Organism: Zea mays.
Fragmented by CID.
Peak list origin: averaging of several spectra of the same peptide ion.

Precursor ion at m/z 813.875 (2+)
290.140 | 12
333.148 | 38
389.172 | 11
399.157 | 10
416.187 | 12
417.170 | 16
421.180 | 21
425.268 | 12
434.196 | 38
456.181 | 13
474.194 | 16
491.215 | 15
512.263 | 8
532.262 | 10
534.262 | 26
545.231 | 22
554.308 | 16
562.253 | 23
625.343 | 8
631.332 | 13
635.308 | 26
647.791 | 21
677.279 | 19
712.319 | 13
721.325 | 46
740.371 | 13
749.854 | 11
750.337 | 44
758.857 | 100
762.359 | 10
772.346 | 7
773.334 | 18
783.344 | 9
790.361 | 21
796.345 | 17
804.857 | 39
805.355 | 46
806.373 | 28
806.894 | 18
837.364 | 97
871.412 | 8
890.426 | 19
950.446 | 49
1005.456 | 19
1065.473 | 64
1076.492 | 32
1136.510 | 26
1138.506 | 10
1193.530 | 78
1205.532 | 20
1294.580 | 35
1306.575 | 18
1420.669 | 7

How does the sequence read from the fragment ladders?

For the precursor at m/z 813.875 in charge state 2+, the neutral mass is 1625.735 Da.

y series from the C-terminal end, starting value H2O + H+ (19.018):
y2 290.140: +271.122 = tentatively D + R, order unknown
y3 421.180: +131.040 = M
y4 534.262: +113.082 = L/I
y5 635.308: +101.046 = T
y6 750.337: +115.029 = D
y7 837.364: +87.027 = S
y8 950.446: +113.082 = L/I
y9 1065.473: +115.027 = D
y10 1136.510: +71.037 = A
y11 1193.530: +57.020 = G
y12 1294.580: +101.050 = T
Delta (MH+ - last y): 332.16 = a gap of unknown composition

Stepping through the b ions from the N-terminus, beginning from a proton (1.007):
b ion 333.148: +332.141 = a gap of unknown composition
b ion 434.196: +101.048 = T
b ion 491.215: +57.019 = G
b ion 562.253: +71.038 = A
b ion 677.279: +115.026 = D
b ion 790.361: +113.082 = L/I

From these steps alone: <332.141>TGADLSDTLM<271.122>. Mass does not tell L from I, so L stands for either.

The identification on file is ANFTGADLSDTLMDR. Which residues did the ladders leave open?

332.141 = ANF (calculated 332.148)
271.122 = DR (calculated 271.128)
Whole peptide: calculated 1625.736 Da, measured 1625.735.

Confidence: high, 99%
Peak annotations:
290.140	y(2)
421.180	y(3)
534.262	y(4)
635.308	y(5)
750.337	y(6)
837.364	y(7)
950.446	y(8)
1065.473	y(9)
1136.510	y(10)
1193.530	y(11)
1294.580	y(12)
647.791	y(12)(2+)
721.325	y(13)(2+)
333.148	b(3)
434.196	b(4)
491.215	b(5)
562.253	b(6)
677.279	b(7)
790.361	b(8)
712.319	y(13)-18(2+)
416.187	b(4)-18
417.170	b(4)-17
474.194	b(5)-17
545.231	b(6)-17
772.346	b(8)-18
773.334	b(8)-17
762.359	a(8)
804.857	p-18(2+)
805.355	p-17(2+)